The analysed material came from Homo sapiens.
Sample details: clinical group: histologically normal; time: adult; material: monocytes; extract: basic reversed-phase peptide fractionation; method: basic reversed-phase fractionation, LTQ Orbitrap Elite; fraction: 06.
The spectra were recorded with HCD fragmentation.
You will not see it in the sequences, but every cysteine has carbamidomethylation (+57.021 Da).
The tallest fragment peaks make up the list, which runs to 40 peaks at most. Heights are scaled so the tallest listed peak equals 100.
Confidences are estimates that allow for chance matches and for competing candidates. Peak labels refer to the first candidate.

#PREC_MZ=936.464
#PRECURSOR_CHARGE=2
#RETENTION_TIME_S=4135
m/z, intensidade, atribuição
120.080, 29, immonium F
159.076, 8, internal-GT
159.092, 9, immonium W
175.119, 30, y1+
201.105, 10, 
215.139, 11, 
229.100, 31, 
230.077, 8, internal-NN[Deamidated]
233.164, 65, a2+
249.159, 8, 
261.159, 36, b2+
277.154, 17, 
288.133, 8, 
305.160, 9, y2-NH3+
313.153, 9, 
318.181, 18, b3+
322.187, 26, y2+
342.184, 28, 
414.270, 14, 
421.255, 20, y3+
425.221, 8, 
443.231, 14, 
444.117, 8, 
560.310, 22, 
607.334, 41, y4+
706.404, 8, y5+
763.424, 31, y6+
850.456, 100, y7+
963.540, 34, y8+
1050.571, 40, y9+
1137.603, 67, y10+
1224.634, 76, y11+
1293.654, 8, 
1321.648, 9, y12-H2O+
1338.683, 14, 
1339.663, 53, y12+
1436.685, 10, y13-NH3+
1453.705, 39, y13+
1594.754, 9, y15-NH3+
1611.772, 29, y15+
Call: LFGTNN[Deamidated]SSSISGVWVFR [65%] / LFGTN[Deamidated]NSSSISGVWVFR [35%]
From protein: Elongation factor 1-gamma (EEF1G, P26641)